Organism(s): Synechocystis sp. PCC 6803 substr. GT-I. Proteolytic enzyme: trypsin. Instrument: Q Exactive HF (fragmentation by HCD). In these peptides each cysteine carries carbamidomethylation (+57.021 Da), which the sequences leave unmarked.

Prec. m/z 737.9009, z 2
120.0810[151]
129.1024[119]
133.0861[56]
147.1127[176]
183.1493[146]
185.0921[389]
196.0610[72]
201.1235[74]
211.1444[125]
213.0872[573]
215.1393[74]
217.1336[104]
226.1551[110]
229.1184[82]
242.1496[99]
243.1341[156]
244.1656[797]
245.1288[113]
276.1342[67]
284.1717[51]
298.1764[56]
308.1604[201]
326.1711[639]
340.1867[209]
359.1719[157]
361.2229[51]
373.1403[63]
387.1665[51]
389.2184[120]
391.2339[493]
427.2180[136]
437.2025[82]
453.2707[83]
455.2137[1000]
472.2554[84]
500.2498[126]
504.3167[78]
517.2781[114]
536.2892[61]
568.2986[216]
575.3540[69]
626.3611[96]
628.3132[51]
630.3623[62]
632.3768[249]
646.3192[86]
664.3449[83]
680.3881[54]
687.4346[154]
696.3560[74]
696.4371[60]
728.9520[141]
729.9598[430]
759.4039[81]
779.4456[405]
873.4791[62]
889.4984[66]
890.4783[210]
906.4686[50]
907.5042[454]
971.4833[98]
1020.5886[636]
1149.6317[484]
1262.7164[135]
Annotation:
- 147.1127: y1 +K
- 244.1656: y2 +P
- 391.2339: y3 +F
- 504.3167: y4 +I
- 575.3540: y5 +A
- 632.3768: y6 +G
- 779.4456: y7 +F
- 907.5042: y8 +Q
- 1020.5886: y9 +I
- 1149.6317: y10 +E
- 1262.7164: y11 +L
- 680.3881: y12^2 +P
- 213.0872: b2 +DP
- 326.1711: b3 +L
- 455.2137: b4 +E
- 568.2986: b5 +I
- 696.3560: b6 +Q
- 971.4833: b9 +FGA
- 129.1024: y1-18
- 226.1551: y2-18
- 890.4783: y8-17
- 308.1604: b3-18
- 437.2025: b4-18
- 185.0921: a2
- 298.1764: a3
- 427.2180: a4
- 183.1493: PL-28 internal
- 211.1444: PL internal
- 215.1393: LE-28 internal
- 217.1336: FP-28 internal
- 242.1496: IQ internal
- 243.1341: LE internal
- 245.1288: FP internal
- 276.1342: QF internal
- 340.1867: PLE internal
- 389.2184: IQF internal
- 453.2707: PLEI internal
- 120.0810: immonium F
Rank 1: DPLEIQFGAIFPK [99%]
Modified residues: none; Molecular formula: C71H107N15O19; Monoisotopic mass: 1473.7868 Da; Precursor mass error: +0.3 ppm; Backbone bonds with an ion: 12 of 12; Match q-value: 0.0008; Protein match: Phycobiliprotein ApcE (apcE, Q55544); Position in protein: 452-464; Neutral mass: 1473.787 Da; Peptide ends: one end was not made by the enzyme